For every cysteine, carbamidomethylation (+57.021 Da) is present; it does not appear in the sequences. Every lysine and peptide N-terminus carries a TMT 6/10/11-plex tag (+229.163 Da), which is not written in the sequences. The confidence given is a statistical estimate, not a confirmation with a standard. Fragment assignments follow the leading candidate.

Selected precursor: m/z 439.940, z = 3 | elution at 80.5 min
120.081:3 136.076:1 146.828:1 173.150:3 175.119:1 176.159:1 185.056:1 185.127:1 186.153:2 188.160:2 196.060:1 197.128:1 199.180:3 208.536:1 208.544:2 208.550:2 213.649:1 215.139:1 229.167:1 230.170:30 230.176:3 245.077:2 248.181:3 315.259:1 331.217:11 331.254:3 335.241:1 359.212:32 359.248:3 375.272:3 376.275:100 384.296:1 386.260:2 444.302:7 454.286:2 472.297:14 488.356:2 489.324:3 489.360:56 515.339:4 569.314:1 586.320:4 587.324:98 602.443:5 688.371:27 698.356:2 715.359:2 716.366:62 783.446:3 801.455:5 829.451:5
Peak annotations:
y1 376.275
y2 489.360
y3 602.443
b1 359.212
b2 472.297
b3 587.324
b4 716.366
b5 829.451
y1-NH3 359.248
b2-H2O 454.286
b3-H2O 569.314
b4-H2O 698.356
a1 331.217
a2 444.302
a4 688.371
a5 801.455
internal-DE 245.077
whole tag 230.170
Proposed sequence: EIDELIK (probable)
Molecular formula: C54[13C]8H106N10[15N]2O18
Matched intensity: 88%
Precursor neutral mass: 1316.798 Da

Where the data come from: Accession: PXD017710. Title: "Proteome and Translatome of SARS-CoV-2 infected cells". The sample was sourced from Homo sapiens. Sample conditions: run type: fraction series; material: cells; fraction: 3. Digestion of the proteins employed trypsin. Mass spectrometer: Q Exactive HF. Fragmentation method: HCD.